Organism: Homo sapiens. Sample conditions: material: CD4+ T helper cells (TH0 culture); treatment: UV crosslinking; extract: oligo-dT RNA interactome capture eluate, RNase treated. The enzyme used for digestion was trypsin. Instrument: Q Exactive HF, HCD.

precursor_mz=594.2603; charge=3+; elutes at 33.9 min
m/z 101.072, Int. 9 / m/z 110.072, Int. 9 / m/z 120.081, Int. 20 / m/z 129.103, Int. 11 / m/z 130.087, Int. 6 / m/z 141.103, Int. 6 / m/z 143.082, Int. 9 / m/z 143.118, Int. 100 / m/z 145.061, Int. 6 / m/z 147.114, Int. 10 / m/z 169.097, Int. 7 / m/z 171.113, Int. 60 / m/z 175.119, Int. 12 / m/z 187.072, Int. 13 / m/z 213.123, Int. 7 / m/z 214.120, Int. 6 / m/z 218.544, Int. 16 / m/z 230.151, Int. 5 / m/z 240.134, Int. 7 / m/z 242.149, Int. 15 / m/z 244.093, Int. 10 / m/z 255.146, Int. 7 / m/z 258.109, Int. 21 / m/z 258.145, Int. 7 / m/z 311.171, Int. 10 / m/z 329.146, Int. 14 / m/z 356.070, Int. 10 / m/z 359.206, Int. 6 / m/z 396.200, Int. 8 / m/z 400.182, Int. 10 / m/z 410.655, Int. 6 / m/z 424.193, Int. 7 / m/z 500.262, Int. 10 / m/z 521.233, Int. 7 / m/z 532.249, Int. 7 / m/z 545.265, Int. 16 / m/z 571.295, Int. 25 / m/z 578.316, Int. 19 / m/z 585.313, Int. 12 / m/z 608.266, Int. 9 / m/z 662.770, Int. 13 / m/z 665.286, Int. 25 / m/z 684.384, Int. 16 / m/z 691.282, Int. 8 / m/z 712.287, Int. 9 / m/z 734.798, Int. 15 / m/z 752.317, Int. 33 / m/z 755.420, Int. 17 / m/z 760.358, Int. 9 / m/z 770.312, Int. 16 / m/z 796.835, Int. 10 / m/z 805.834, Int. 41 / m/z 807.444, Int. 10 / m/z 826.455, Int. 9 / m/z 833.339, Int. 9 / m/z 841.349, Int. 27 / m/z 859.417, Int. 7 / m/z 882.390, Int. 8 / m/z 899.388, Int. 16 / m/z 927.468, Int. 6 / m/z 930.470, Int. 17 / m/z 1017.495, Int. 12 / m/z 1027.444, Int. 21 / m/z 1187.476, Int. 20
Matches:
#1 VAAASGHC(+57.02)GAFSGSD(+57.02)SSR (70%)
#2 none of these (30%)
Observed mass: 1779.759 Da
Peak identities: 143.118 a2+, 171.113 b2+, 805.834 y16++, 752.317 y7+, 841.349 y17++, 665.286 y6+, 1027.444 y10+, 120.081 F immonium, 1187.476 y11+, 899.388 y8+, 770.312 y15++, 242.149 b3+, 734.798 y14++, 662.770 y12++, 175.119 y1+, 796.835 y16-H2O++, 143.082 int. AA, 608.266 y5+, 110.072 H immonium, 882.390 b10+, 691.282 y13++, 521.233 y4+, 214.120 int. AAA, 145.061 int. SG